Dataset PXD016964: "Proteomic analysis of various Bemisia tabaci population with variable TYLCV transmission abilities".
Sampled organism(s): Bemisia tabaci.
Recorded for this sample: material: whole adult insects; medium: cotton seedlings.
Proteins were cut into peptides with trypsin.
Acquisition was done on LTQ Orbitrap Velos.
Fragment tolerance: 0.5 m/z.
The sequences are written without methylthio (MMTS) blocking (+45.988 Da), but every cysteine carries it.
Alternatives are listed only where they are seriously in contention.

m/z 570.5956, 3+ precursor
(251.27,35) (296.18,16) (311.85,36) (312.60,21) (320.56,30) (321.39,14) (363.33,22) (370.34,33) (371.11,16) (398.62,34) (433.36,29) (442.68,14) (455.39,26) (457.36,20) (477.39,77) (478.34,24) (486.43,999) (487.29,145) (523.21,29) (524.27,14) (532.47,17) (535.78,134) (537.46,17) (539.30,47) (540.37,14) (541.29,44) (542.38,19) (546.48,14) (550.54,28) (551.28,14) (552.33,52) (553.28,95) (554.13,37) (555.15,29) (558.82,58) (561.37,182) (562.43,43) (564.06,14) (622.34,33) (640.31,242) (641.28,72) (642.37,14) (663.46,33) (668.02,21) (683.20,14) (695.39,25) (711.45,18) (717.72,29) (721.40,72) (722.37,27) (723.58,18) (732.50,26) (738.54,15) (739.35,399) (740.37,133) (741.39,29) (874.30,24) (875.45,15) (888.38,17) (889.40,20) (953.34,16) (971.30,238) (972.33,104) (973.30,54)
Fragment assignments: y9(2+) = 486.43 | b7 = 739.35 | b6 = 640.31 | y9 = 971.30 | y10(2+) = 535.78 | b7+i = 740.37 | y9+i = 972.33 | b7-H2O = 721.40 | b6+i = 641.28 | y5 = 539.30 | b5 = 541.29 | b6-H2O = 622.34 | b13(2+) = 663.46 | b7(2+) = 370.34 | b5-H2O = 523.21 | y8 = 874.30 | b5+i = 542.38 | y5+i = 540.37
Interpretation: HSQSTVVPGCEPGHTK - confident, 99%
Modified residues: only the fixed ones | Formula: C70H112N22O24S2 | Calculated mass: 1708.7661 Da | Matched intensity: 63% | Bond coverage: 6 of 15 | Protein: Collagen IV NC1 domain-containing protein (BEMITA_LOCUS2106, A0A9P0G1N5) | Position in protein: 1593-1608 | Precursor neutral mass: 1708.765 Da